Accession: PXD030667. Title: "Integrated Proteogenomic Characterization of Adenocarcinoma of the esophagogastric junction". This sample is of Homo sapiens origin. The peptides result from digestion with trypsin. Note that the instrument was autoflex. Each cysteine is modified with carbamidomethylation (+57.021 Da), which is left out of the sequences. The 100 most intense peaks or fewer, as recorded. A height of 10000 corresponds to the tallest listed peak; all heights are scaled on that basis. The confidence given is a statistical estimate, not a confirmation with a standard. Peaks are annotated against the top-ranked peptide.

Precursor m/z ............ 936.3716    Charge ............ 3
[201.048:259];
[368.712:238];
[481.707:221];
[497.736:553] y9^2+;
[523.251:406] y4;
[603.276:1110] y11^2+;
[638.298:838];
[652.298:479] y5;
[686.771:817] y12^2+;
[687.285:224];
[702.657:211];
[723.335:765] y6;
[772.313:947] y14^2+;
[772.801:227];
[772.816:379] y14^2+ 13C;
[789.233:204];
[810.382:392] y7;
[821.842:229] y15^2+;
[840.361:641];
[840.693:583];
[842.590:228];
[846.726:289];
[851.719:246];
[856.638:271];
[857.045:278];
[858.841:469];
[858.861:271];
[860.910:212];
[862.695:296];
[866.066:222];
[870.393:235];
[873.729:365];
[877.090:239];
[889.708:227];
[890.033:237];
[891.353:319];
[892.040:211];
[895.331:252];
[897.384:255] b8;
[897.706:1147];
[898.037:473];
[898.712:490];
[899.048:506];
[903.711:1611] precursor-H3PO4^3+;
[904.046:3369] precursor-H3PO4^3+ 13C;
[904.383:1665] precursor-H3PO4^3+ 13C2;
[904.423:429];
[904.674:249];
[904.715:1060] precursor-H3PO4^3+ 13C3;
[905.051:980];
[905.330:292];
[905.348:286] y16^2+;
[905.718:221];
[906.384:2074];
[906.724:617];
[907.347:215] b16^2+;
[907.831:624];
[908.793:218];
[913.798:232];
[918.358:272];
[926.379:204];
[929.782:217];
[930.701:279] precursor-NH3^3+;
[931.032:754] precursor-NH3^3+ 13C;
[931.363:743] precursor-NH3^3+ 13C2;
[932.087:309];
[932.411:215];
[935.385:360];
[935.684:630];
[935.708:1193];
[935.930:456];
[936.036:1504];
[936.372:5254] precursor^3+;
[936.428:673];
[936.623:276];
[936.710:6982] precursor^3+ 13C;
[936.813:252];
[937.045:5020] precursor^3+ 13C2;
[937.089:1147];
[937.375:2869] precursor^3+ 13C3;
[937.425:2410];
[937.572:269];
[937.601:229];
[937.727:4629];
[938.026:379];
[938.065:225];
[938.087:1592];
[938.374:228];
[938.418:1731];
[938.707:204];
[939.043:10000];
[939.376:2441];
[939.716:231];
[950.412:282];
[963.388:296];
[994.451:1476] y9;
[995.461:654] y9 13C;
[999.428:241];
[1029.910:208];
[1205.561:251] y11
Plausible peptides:
  SVCGHLENTS(ph)VGNS(ph)PNPSSAENSFR (confidence 60%)
  SVCGHLENT(ph)SVGNS(ph)PNPSSAENSFR (confidence 30%)
  S(ph)VCGHLENTSVGNS(ph)PNPSSAENSFR (confidence 10%)
The peaks do not settle the modification site.
Measured neutral mass: 2806.093 Da